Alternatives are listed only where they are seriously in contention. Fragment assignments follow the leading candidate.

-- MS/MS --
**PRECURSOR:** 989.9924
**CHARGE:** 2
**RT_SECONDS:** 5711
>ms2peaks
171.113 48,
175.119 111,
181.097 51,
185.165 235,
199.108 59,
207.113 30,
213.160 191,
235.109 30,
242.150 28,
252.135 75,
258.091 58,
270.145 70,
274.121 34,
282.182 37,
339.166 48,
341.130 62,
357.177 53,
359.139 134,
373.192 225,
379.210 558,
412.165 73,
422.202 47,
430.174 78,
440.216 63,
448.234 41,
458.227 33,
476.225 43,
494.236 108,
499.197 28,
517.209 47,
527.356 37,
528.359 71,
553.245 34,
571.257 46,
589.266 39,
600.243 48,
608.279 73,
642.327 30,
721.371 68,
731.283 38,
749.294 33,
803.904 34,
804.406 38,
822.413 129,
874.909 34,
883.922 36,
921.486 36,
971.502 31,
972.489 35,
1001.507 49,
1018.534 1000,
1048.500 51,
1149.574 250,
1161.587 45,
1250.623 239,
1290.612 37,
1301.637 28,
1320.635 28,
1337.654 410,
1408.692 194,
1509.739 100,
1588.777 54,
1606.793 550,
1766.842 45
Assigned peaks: y9 = 1018.534, y3 = 379.210, y15 = 1606.793, y12 = 1337.654, y10 = 1149.574, y11 = 1250.623, a2 = 185.165, b3 = 373.192, y13 = 1408.692, b2 = 213.160, int(C[Carbamidomethyl]PT) = 359.139, y7 = 822.413, y1 = 175.119, y4 = 494.236, y14 = 1509.739, int(C[Carbamidomethyl]PTA) = 430.174, int(PTA-18) = 252.135, y5 = 608.279, int(PTA) = 270.145, y6 = 721.371, int(C[Carbamidomethyl]PT-18) = 341.130, int(PT) = 199.108, int(C[Carbamidomethyl]P) = 258.091, y15-18 = 1588.777, int(PTAS) = 357.177, int(PT-18) = 181.097, y9-17 = 1001.507, int(PT-28) = 171.113, y4-18 = 476.225, int(PTASTM) = 589.266, y7-18 = 804.406, y16^2 = 883.922, y8 = 921.486, y15^2 = 803.904, int(IC[Carbamidomethyl]) = 274.121, y16-18^2 = 874.909, int(PTAST) = 458.227, b6 = 642.327, y12-17 = 1320.635
Proposed sequence: VIC[Carbamidomethyl]PTASTMPVTLNN[Deamidated]GFR
ID confidence: near certain, 99%
Alternatives: none
Mass error: +2.5 ppm; Explained intensity: 84%; Backbone bonds with an ion: 15 of 17; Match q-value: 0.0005; Source protein: palmitoyl-protein hydrolase (692950, Q2F5Q1); Residues: 45-62; Organism: Bombyx mori; Precursor neutral mass: 1977.970 Da

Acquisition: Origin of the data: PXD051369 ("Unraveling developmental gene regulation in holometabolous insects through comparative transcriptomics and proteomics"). The sample was obtained from Bombyx mori. Sample details: material: whole animal; time: egg, freshly laid (white); stage: egg. Digest: trypsin. Note that the data were acquired on Orbitrap Exploris 480 with HCD fragmentation.